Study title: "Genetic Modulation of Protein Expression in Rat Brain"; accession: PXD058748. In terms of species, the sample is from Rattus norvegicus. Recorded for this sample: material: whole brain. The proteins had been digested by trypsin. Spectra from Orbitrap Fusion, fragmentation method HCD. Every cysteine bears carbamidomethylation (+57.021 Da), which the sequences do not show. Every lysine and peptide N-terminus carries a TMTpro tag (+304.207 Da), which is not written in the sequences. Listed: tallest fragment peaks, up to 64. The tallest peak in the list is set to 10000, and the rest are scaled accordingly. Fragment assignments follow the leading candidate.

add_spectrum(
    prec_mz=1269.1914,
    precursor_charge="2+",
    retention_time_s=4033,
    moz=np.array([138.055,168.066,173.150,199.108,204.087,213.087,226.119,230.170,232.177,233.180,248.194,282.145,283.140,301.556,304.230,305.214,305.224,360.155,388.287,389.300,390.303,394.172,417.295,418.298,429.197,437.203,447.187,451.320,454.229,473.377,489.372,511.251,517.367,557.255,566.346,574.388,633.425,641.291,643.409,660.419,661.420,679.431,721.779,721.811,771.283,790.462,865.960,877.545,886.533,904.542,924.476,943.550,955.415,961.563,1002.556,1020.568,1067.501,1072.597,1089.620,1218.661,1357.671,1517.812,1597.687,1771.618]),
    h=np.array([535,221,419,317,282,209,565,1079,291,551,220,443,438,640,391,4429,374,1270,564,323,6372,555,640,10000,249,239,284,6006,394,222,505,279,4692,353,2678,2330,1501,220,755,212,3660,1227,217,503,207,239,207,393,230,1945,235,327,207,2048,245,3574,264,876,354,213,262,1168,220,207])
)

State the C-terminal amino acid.
Lysine, K.

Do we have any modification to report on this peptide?
None to report.

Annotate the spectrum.
451.320 [y1+ +K]; 566.346 [y2+ +D]; 679.431 [y3+ +I]; 904.542 [y5+ +PQ]; 961.563 [y6+ +G]; 1089.620 [y7+ +Q]; 1517.812 [y11+]; 418.298 [b1+ +I]; 517.367 [b2+ +V]; 574.388 [b3+ +G]; 661.420 [b4+ +S]; 1020.568 [b7+ +PFD]; 1218.661 [b9+ +PT]; 790.462 [y4-NH3+]; 886.533 [y5-H2O+]; 943.550 [y6-H2O+]; 1072.597 [y7-NH3+]; 643.409 [b4-H2O+]; 1002.556 [b7-H2O+]; 390.303 [a1+]; 489.372 [a2+]; 633.425 [a4+]; 199.108 [int. PT]; 213.087 [int. DP]; 226.119 [int. PQ]; 283.140 [int. QGP]; 360.155 [int. PFD]; 429.197 [int. PTTE]; 447.187 [int. SPFD]; 454.229 [int. PQID]; 557.255 [int. PTTEQ]; 305.214 [cleaved tag]

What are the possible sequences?
IVGSPFDPTTEQGPQIDK
Confidence in the match: high, 99%

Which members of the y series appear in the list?
y1, y2, y3, y5, y6, y7 and y11.

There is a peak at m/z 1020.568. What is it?
The signal at m/z 1020.568 corresponds to b7+, namely the first 7 residues (IVGSPFD), charge 1+.

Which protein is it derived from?
Retinal dehydrogenase 2 (Aldh1a2, Q63639), residues 348 to 365.